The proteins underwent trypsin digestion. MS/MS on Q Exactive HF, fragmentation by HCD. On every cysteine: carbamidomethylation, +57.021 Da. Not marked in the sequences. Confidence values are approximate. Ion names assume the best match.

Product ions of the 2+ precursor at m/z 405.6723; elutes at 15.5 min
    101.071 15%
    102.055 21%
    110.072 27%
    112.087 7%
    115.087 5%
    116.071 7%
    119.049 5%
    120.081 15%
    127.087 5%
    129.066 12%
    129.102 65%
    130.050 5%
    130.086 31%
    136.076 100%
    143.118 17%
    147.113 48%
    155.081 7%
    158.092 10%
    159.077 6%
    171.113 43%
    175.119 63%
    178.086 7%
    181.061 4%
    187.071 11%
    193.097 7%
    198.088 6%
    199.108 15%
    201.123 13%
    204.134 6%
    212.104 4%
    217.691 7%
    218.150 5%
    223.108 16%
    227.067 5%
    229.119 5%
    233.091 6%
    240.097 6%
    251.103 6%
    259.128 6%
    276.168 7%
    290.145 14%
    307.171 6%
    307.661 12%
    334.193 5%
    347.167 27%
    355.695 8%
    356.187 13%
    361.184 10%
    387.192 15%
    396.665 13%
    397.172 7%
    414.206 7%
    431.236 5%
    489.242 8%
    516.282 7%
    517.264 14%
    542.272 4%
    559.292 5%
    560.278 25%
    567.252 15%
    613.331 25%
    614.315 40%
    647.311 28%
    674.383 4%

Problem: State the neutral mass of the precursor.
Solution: Neutral mass: 809.330 Da; formula: (m/z − 1.00728) × 2.

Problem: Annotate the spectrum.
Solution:
y1 +R: 175.12
y2 +D: 290.15
y3 +G: 347.17
y5 +GY: 567.25
y1-17: 158.09
b2-17: 227.07
a1: 101.07
precursor-18^2+: 396.67
immonium R-17: 112.09
immonium Y: 136.08

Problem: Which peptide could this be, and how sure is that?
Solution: QDGYGDR
How sure: 98%

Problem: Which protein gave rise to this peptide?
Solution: Nectin-1 (NECTIN1, Q15223), residues 478 to 484.